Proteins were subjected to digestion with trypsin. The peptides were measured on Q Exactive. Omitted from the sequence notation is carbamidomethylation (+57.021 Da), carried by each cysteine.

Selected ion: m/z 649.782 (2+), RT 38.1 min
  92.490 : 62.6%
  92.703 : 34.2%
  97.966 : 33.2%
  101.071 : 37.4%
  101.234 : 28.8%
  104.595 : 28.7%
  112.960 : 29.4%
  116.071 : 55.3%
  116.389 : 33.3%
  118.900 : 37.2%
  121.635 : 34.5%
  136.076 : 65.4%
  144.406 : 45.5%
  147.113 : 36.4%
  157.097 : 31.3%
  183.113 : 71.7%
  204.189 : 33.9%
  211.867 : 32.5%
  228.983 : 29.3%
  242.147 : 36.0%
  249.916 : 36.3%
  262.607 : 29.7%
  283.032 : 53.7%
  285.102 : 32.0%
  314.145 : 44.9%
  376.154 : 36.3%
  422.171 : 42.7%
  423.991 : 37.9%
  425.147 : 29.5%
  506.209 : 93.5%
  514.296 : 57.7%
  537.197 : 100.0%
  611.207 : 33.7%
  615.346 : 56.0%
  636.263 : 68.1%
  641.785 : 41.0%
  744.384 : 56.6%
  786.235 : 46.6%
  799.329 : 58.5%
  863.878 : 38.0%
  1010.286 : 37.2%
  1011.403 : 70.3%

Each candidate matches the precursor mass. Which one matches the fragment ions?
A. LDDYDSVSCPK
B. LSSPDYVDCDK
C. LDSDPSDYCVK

B

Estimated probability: 99%
Peak identities: 136.076 [imm Y], 147.113 [y1], 183.113 [b2-H2O], 422.171 [y3], 506.209 [y8++], 537.197 [y4], 636.263 [y5], 799.329 [y6], 1011.403 [y8]